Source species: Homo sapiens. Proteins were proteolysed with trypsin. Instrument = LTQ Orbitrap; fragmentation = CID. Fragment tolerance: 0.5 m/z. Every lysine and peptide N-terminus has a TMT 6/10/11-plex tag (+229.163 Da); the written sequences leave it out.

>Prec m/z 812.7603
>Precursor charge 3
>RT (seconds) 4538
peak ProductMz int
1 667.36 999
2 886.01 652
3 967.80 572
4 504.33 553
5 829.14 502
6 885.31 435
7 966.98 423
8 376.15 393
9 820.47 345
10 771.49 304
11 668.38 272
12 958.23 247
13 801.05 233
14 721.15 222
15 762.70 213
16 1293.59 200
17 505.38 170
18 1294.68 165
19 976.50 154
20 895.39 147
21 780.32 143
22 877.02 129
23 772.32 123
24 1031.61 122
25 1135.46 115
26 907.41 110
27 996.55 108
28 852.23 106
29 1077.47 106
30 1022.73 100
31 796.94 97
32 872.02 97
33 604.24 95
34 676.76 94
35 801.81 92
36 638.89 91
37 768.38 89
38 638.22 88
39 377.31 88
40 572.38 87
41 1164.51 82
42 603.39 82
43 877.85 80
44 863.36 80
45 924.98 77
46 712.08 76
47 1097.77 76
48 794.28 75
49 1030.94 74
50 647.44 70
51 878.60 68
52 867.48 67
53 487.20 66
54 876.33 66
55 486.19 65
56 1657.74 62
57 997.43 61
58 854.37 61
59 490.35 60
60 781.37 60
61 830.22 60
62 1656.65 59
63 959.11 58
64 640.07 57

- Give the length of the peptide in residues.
  The peptide is 17 residues long.

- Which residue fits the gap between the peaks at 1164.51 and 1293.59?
  The spacing of 129.08 matches glutamate (E), whose residue mass is 129.04.

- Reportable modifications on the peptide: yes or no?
  No modifications to list.

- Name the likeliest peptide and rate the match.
  LFLSDGNTSEFTDIYQK [very strong]

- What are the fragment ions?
  376.15 (y_1); 504.33 (y_2); 667.36 (y_3); 780.32 (y_4); 895.39 (y_5); 996.55 (y_6); 572.38 (y_7^2); 490.35 (b_2); 603.39 (b_3); 976.50 (b_7); 1077.47 (b_8); 1164.51 (b_9); 1293.59 (b_10); 647.44 (b_10^2); 721.15 (b_11^2); 771.49 (b_12^2); 1656.65 (b_13); 829.14 (b_13^2); 885.31 (b_14^2); 966.98 (b_15^2); 1030.94 (b_16^2); 486.19 (y_2-H2O); 487.20 (y_2-NH3); 638.22 (b_10-H2O^2); 876.33 (b_14-H2O^2); 377.31 (y_1 isotope); 505.38 (y_2 isotope); 668.38 (y_3 isotope); 781.37 (y_4 isotope); 997.43 (y_6 isotope); 1294.68 (b_10 isotope); 1657.74 (b_13 isotope)

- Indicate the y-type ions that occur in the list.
  y1, y2, y3, y4, y5, y6 and y7.